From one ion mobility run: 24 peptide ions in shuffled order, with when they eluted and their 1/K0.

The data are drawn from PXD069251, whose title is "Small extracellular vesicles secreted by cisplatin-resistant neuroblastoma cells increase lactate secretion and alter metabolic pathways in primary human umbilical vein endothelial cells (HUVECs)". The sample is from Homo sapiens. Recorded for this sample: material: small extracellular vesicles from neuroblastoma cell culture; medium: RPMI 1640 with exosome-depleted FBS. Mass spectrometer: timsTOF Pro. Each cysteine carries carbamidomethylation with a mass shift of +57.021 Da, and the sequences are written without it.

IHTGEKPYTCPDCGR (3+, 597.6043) RT 10.1 min; 1/K0 = 0.852
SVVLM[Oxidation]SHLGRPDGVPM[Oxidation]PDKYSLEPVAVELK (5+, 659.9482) RT 36.5 min; 1/K0 = 0.986
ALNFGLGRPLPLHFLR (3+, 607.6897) RT 43.9 min; 1/K0 = 0.859
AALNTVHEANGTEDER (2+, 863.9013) RT 11.5 min; 1/K0 = 1.084
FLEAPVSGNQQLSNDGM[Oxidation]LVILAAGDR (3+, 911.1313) RT 46.4 min; 1/K0 = 1.109
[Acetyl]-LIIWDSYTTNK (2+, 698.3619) RT 51.0 min; 1/K0 = 0.942
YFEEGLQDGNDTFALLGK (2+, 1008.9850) RT 45.2 min; 1/K0 = 1.174
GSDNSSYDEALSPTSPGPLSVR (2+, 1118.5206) RT 34.1 min; 1/K0 = 1.187
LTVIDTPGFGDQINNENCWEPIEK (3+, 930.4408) RT 45.3 min; 1/K0 = 0.967
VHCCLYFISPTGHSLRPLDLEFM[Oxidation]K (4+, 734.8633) RT 40.6 min; 1/K0 = 0.919
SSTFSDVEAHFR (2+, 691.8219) RT 27.0 min; 1/K0 = 1.007
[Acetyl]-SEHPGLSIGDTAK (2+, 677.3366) RT 20.2 min; 1/K0 = 0.972
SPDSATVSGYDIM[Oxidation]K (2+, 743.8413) RT 20.8 min; 1/K0 = 0.991
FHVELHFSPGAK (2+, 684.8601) RT 25.9 min; 1/K0 = 1.003
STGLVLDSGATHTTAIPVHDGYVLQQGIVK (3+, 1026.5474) RT 37.5 min; 1/K0 = 1.133
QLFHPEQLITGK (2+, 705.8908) RT 31.6 min; 1/K0 = 1.016
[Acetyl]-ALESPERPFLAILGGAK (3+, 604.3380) RT 48.2 min; 1/K0 = 0.876
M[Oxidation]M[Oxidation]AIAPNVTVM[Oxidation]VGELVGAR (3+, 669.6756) RT 43.0 min; 1/K0 = 0.999
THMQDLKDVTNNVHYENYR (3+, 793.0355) RT 22.9 min; 1/K0 = 1.007
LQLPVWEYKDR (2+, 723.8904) RT 33.5 min; 1/K0 = 1.019
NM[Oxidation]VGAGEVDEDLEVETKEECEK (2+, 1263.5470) RT 26.2 min; 1/K0 = 1.375
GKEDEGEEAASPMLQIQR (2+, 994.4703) RT 24.7 min; 1/K0 = 1.130
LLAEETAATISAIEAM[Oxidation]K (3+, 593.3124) RT 42.5 min; 1/K0 = 0.910
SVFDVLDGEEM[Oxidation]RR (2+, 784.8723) RT 34.3 min; 1/K0 = 1.054